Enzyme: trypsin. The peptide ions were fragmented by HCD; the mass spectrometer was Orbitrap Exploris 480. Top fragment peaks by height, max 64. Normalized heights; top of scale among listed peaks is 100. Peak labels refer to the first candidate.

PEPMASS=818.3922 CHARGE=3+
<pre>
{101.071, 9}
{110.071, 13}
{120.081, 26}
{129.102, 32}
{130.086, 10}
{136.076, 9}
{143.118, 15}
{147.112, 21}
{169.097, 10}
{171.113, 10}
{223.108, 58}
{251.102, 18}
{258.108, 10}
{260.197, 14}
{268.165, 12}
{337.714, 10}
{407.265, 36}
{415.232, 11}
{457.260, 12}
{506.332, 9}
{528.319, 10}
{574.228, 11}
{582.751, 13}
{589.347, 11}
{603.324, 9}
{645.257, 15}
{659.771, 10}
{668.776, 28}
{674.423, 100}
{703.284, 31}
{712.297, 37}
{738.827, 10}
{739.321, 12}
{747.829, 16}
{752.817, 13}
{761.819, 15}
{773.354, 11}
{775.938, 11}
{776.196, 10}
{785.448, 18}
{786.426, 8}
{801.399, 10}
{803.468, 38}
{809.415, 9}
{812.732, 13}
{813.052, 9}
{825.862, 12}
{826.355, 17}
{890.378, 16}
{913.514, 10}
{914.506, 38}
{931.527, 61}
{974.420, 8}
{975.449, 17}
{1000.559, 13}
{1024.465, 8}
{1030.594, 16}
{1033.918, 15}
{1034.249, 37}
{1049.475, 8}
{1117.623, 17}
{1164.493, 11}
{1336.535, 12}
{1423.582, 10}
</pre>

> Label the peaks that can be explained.
147.112 y1 +K; 260.197 y2 +L; 407.265 y3 +F; 506.332 y4 +V; 674.423 y6 +PA; 337.714 y6^2+; 803.468 y7 +E; 931.527 y8 +Q; 1030.594 y9 +V; 1117.623 y10 +S; 251.102 b2 +SY; 574.228 b5 +ADH; 645.257 b6 +A; 773.354 b7 +K; 1049.475 b9 +EF; 1164.493 b10 +D; 582.751 b10^2+; 1336.535 b12 +GD; 668.776 b12^2+; 1423.582 b13 +S; 712.297 b13^2+; 761.819 b14^2+ +V; 825.862 b15^2+ +Q; 890.378 b16^2+ +E; 974.420 b18^2+ +PA; 129.102 y1-18; 130.086 y1-17; 785.448 y7-18; 786.426 y7-17; 913.514 y8-18; 914.506 y8-17; 457.260 y8-18^2+; 659.771 b12-18^2+; 703.284 b13-18^2+; 752.817 b14-18^2+; 223.108 a2; 812.732 parent-17^3+; 143.118 internal-AV-28; 169.097 internal-PA; 171.113 internal-AV; 258.108 internal-QE; 268.165 internal-PAV; 415.232 internal-PAVF; 528.319 internal-PAVFL; 101.071 Imm-Q; 110.071 Imm-H; 120.081 Imm-F; 136.076 Imm-Y

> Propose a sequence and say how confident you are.
1) SYADHAKEFDGDSVQEPAVFLK [99%]